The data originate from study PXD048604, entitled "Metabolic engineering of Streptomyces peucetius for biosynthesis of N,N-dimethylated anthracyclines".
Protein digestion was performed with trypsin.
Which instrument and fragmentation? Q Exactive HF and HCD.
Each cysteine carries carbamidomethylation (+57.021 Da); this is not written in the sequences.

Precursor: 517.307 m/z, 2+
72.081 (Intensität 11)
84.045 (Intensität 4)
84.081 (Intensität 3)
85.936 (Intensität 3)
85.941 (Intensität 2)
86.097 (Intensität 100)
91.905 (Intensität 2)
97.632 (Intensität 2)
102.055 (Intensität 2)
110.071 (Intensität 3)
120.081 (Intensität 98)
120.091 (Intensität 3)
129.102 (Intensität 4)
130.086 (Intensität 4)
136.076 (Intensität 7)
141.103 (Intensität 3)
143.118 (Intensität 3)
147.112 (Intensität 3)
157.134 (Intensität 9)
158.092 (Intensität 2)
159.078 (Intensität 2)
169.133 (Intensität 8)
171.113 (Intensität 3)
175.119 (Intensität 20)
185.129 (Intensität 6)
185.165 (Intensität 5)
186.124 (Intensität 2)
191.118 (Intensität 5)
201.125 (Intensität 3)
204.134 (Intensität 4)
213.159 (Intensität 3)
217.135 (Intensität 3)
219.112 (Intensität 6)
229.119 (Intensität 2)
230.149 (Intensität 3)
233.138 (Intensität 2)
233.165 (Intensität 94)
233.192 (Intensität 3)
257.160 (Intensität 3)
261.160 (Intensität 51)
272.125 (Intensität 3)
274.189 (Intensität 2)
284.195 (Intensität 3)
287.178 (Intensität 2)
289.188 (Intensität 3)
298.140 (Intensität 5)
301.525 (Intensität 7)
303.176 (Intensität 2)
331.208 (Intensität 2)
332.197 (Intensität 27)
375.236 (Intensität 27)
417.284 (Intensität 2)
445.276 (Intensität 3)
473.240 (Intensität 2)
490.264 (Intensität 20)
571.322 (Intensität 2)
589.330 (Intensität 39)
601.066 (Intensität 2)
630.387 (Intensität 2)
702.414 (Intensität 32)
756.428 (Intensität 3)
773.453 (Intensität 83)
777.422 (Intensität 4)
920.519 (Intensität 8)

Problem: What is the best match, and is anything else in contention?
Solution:
1. LFALVDTVR, probability 99%

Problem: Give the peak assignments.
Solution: 72.081 imm V, 86.097 imm L/I, 120.081 imm F, 157.134 internal AL-CO, 158.092 y1-NH3, 175.119 y1, 185.129 internal AL, 185.165 internal LV-CO, 191.118 internal FA-CO, 201.125 internal TV, 213.159 internal LV, 219.112 internal FA, 233.165 a2, 257.160 y2-NH3, 261.160 b2, 274.189 y2, 284.195 internal ALV, 332.197 b3, 375.236 y3, 417.284 a4, 445.276 b4, 473.240 y4-NH3, 490.264 y4, 571.322 y5-H2O, 589.330 y5, 702.414 y6, 756.428 y7-NH3, 773.453 y7, 920.519 y8